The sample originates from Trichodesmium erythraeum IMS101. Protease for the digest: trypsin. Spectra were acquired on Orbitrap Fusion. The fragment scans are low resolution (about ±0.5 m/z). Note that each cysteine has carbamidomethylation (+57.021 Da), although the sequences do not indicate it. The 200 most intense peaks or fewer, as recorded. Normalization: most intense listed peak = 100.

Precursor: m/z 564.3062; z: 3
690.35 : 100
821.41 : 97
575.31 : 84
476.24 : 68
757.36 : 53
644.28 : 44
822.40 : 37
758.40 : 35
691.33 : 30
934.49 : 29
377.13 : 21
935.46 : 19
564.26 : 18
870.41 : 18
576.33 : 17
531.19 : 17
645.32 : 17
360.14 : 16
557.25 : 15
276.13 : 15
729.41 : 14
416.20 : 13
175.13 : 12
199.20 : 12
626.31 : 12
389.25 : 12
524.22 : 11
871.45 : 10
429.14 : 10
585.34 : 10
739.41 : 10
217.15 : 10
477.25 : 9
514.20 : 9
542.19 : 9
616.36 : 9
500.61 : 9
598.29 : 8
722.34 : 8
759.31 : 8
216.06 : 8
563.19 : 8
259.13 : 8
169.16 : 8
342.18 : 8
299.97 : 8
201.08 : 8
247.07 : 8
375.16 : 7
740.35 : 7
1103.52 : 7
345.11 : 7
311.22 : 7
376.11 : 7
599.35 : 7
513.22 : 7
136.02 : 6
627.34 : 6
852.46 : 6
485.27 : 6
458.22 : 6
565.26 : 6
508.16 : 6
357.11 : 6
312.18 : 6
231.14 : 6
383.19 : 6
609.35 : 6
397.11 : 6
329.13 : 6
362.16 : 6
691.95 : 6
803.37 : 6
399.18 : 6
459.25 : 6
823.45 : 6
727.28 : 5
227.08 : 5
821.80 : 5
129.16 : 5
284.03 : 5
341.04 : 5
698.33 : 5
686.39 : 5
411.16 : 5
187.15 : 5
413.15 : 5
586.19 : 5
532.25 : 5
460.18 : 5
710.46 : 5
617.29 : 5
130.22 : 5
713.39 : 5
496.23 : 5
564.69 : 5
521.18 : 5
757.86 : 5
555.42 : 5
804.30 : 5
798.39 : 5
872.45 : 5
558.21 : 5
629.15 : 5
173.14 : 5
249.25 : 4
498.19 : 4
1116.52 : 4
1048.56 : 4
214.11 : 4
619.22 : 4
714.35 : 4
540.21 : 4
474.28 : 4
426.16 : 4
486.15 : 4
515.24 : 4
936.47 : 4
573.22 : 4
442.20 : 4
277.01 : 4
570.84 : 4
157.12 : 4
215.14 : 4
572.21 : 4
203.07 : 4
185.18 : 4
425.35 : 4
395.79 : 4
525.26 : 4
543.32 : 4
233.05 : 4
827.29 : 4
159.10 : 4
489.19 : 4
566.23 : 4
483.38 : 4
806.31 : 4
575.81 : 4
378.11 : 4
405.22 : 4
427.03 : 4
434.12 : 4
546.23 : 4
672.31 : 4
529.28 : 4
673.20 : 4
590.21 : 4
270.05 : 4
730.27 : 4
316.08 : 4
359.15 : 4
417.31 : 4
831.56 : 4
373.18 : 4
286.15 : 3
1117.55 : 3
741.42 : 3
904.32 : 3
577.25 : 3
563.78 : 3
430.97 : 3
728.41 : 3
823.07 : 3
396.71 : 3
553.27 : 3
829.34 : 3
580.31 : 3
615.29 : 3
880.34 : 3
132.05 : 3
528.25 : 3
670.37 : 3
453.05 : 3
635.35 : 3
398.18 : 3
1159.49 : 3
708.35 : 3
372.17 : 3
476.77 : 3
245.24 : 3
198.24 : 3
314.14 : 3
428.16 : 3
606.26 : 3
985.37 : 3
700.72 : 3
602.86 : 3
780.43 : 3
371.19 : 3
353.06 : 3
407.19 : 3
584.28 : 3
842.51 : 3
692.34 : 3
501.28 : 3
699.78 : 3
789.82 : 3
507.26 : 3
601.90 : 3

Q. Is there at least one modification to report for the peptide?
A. No modifications to list.

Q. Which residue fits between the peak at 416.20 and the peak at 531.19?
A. The peaks are 114.99 apart, matching aspartate (D) with residue mass 115.03.

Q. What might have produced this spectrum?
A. {"SKEADLILMDVSLTR": 0.99}

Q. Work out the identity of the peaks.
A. 690.35 y6, 821.41 y7, 575.31 y5, 476.24 y4, 757.36 b7, 644.28 b6, 691.33 y6 M+1, 934.49 y8, 935.46 y8 M+1, 870.41 b8, 531.19 b5, 645.32 b6 M+1, 557.25 y5-H2O, 276.13 y2, 729.41 y13-H2O 2+ or a7, 416.20 b4, 175.13 y1, 626.31 b6-H2O, 389.25 y3, 524.22 y9 2+, 871.45 b8 M+1, 739.41 b7-H2O, 514.20 b5-NH3, 216.06 b2, 345.11 b3, 532.25 b5 M+1, 558.21 y5-H2O M+1, 1116.52 b10, 515.24 b5-NH3 M+1, 417.31 b4 M+1, 1117.55 b10 M+1

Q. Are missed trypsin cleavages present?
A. After K2; 1 in total.

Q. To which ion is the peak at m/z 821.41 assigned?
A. Ion y7 is the peak at m/z 821.41: the last 7 residues (MDVSLTR), charge 1+.